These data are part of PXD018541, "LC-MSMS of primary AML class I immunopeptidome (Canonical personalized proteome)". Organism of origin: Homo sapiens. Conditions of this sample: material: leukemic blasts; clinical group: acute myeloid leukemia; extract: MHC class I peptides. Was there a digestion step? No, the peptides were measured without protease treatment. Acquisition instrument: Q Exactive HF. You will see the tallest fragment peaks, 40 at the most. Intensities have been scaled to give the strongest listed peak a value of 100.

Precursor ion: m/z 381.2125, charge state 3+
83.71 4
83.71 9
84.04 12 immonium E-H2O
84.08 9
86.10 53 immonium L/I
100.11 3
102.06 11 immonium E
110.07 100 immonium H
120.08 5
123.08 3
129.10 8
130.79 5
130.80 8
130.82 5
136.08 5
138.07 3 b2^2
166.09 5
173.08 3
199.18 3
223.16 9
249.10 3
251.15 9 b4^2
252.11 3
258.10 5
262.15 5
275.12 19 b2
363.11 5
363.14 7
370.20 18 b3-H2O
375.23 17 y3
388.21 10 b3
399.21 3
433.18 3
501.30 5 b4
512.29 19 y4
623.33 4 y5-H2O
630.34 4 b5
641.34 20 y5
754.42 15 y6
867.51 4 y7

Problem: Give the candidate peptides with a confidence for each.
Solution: HHLIEHSRL
Reliability: very high
Alternatives: -

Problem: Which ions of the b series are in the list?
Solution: b2, b3, b4 and b5.

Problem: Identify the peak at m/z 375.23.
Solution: The peak at m/z 375.23 is the ion y3, which here means the last 3 residues (SRL), charge 1+.

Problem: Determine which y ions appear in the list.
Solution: y3, y4, y5, y6 and y7.

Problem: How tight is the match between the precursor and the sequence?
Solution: Referenced to the computed m/z of 381.2124, the error is +0.4 ppm.